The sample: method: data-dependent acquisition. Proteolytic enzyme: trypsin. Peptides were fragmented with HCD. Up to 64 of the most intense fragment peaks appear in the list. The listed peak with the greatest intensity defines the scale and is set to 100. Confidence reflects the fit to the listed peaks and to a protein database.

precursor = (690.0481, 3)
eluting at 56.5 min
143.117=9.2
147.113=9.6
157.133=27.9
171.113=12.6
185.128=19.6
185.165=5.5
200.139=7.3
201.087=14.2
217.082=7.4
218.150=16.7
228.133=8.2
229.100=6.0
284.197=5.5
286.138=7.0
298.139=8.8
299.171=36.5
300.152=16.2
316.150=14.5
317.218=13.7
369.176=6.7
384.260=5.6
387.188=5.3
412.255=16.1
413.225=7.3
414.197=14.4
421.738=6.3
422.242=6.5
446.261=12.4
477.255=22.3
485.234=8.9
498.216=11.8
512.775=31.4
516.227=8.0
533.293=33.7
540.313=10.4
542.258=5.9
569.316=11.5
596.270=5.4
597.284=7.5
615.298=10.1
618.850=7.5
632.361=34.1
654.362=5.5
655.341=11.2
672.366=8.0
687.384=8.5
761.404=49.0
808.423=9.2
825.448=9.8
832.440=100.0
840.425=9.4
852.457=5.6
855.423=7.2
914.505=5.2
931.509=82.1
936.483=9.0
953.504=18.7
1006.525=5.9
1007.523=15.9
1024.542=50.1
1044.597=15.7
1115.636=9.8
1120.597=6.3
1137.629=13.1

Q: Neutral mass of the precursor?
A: 2067.122 Da, where the mass equals 3 times (m/z − 1.00728).

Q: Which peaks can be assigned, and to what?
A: y1+ +K 147.113, y2+ +A 218.150, y3+ +V 317.218, y4+ +E 446.261, y5+ +S 533.293, y6+ +V 632.361, y7+ +E 761.404, y8+ +A 832.440, y9+ +V 931.509, y10+ +I 1044.597, y11+ +A 1115.636, b2+ +AL 185.128, b3+ +N 299.171, b4+ +L 412.255, b5+ +Q 540.313, b6+ +D 655.341, b7+ +K[Acetyl] 825.448, b7++ 413.225, b8+ +Q 953.504, b8++ 477.255, b9+ +A 1024.542, b9++ 512.775, b10+ +I 1137.629, b10++ 569.316, b11++ +V 618.850, b12++ +A 654.362, y2-H2O+ 200.139, b7-NH3+ 808.423, b8-NH3+ 936.483, b9-H2O+ 1006.525, b9-NH3+ 1007.523, b10-NH3+ 1120.597, a2+ 157.133, a4+ 384.260, internal VA 171.113, internal AE 201.087, internal SE 217.082, internal LN 228.133, internal AIV 284.197, internal DK[Acetyl] 286.138, internal EVS-H2O 298.139, internal EVS 316.150, internal AEVS 387.188, internal QDK[Acetyl] 414.197, internal DK[Acetyl]QA 485.234, internal QDK[Acetyl]Q 542.258, immonium K(ac) 143.117

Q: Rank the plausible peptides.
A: ALNLQDK[Acetyl]QAIVAEVSEVAK
Reliability: 99%

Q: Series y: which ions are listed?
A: y1, y2, y3, y4, y5, y6, y7, y8, y9, y10 and y11.

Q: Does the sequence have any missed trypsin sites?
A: None were missed.